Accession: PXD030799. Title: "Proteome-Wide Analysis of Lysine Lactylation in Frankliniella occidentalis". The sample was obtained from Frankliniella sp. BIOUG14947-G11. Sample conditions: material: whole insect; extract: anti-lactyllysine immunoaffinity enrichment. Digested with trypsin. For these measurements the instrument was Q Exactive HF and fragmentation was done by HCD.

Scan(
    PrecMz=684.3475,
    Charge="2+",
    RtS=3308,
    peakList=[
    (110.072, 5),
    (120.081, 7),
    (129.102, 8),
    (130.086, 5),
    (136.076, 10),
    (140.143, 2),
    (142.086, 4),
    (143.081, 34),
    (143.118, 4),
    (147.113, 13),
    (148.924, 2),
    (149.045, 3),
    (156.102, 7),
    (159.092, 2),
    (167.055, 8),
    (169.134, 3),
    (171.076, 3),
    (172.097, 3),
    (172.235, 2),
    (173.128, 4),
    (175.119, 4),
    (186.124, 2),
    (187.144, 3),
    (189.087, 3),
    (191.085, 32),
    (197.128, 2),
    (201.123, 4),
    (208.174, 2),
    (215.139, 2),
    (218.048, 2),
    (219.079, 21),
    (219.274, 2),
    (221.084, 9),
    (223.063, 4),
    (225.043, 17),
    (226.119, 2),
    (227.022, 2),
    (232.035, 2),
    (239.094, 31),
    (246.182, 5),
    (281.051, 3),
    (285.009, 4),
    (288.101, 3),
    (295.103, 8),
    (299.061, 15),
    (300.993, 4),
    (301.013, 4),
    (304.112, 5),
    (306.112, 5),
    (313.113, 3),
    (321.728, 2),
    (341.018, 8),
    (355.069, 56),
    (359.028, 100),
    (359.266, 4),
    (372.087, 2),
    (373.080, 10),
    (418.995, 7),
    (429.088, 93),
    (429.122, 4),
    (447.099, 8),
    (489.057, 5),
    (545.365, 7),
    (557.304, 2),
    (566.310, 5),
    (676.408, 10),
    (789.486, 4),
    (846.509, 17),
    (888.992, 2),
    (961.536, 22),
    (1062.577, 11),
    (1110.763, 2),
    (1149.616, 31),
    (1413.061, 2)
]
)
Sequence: SMSTDGLMK[+58.0055]LVK
Reliability: 0.75
Labelled peaks:
y1-H2O	129.10
y1-NH3	130.09
y1	147.11
a2	191.09
b2	219.08
y2	246.18
b3-H2O	288.10
STD internal	304.11
b3	306.11
y3	359.27
y4	545.37
y10-H2O++	566.31
y5	676.41
y6	789.49
y7	846.51
y8	961.54
y9	1062.58
y10	1149.62